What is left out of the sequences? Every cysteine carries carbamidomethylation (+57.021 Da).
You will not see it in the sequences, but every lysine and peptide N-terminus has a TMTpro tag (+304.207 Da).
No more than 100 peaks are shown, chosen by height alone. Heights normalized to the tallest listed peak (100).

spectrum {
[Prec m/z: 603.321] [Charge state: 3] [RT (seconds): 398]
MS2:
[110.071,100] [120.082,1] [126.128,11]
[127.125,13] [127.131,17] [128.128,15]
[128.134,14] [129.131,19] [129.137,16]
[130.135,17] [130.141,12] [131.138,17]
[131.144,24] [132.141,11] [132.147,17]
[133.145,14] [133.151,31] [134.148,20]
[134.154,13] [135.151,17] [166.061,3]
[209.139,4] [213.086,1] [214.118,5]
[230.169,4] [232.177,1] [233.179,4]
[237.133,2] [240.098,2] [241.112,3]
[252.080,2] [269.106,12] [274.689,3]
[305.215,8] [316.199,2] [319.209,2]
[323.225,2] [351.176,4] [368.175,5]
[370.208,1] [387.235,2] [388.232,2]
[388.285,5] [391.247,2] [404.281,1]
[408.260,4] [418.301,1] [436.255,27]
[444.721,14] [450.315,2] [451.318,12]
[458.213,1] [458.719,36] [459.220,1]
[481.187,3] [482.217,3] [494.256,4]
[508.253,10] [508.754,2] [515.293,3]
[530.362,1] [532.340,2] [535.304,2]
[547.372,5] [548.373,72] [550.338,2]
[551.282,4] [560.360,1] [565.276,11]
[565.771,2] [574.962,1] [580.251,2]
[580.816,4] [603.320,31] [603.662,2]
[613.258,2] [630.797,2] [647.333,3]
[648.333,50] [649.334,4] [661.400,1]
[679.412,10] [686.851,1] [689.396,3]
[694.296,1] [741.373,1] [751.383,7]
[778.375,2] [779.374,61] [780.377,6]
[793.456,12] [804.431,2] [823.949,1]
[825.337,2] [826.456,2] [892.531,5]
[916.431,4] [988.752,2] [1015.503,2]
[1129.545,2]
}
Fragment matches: 451.318 is y1 +K, 548.373 is y2 +P, 274.689 is y2++, 679.412 is y3 +M, 793.456 is y4 +N, 892.531 is y5 +V, 515.293 is y6++ +H, 580.816 is y7++ +M, 686.851 is y9++ +PD, 436.255 is b1 +M, 648.333 is b3 +PD, 779.374 is b4 +M, 916.431 is b5 +H, 458.719 is b5++, 1015.503 is b6 +V, 508.253 is b6++, 1129.545 is b7 +N, 565.276 is b7++, 630.797 is b8++ +M, 530.362 is y2-H2O, 661.400 is y3-H2O, 408.260 is a1, 751.383 is a4, 603.320 is precursor+++, 209.139 is internal HV-CO, 213.086 is internal PD, 214.118 is internal VN, 237.133 is internal HV, 241.112 is internal MH-CO, 269.106 is internal MH, 351.176 is internal HVN, 368.175 is internal MHV, 481.187 is internal PDMH, 482.217 is internal MHVN, 580.251 is internal PDMHV, 694.296 is internal PDMHVN, 110.071 is imm(H), 305.215 is whole tag, 126.128 is reporter ion, 127.125 is reporter ion, 127.131 is reporter ion, 128.128 is reporter ion, 128.134 is reporter ion, 129.131 is reporter ion, 129.137 is reporter ion, 130.135 is reporter ion, 130.141 is reporter ion, 131.138 is reporter ion, 131.144 is reporter ion, 132.141 is reporter ion, 132.147 is reporter ion, 133.145 is reporter ion, 133.151 is reporter ion, 134.148 is reporter ion, 134.154 is reporter ion, 135.151 is reporter ion, 459.220 is b5++ isotope, 508.754 is b6++ isotope, 649.334 is b3 isotope, 780.377 is b4 isotope
Hits:
1. MPDMHVNMPK (99%)
Matched intensity: 89%; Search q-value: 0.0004; Species: Homo sapiens; Precursor neutral mass: 1806.941 Da; Order taken from the database: P2-D3

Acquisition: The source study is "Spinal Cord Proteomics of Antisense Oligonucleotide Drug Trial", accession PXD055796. The sample derives from Homo sapiens. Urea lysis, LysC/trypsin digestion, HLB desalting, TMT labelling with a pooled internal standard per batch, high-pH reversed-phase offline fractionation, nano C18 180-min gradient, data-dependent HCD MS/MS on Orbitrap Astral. Sample details: run type: fraction series; material: spinal cord tissue; extract: high-pH reversed-phase peptide fraction; fraction: 05. Digestion: trypsin. Acquired on Orbitrap Astral with HCD.